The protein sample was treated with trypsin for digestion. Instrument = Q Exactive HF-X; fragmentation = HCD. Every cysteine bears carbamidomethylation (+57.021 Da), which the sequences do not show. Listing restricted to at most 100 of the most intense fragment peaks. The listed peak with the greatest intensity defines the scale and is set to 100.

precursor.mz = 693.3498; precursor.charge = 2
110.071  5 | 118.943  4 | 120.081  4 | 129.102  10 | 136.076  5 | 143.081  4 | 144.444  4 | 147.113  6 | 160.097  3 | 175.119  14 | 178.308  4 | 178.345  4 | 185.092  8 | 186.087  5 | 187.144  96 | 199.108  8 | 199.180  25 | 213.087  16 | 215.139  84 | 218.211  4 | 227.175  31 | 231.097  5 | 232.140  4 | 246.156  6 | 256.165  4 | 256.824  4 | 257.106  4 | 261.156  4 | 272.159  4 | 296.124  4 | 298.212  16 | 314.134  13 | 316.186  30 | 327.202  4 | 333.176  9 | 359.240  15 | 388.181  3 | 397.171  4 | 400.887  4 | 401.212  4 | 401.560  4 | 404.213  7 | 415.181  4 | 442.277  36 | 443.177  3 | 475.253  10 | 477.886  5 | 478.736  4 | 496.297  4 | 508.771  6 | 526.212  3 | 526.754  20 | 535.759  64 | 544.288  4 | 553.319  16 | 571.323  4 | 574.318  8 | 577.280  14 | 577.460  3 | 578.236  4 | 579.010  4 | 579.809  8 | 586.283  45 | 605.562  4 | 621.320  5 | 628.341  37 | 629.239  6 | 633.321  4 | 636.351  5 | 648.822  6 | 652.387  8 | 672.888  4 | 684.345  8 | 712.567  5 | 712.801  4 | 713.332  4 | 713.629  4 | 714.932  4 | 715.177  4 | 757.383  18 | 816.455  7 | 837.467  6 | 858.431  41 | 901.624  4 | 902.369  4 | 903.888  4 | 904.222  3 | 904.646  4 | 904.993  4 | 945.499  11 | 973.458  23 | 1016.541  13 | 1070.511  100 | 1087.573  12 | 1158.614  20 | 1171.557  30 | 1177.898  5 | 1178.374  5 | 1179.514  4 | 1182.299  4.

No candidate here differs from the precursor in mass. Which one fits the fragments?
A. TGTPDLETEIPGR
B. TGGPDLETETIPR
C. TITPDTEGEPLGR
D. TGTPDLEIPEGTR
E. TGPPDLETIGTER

C, i.e. TITPDTEGEPLGR.

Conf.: 99%
Assigned peaks:
mz,ion
175.12,y1
185.09,int. PD-CO
187.14,a2
199.11,int. TP
213.09,int. PD
215.14,b2
231.10,int. TE
232.14,y2
296.12,int. TPD-H2O
314.13,int. TPD
316.19,b3
415.18,int. TPDT
442.28,y4
443.18,int. PDTE
526.75,y10-H2O^2
535.76,y10^2
571.32,y5
577.28,y11-H2O^2
586.28,y11^2
628.34,y6
629.24,int. PDTEGE
684.35,parent-H2O^2
757.38,y7
858.43,y8
973.46,y9
1070.51,y10
1171.56,y11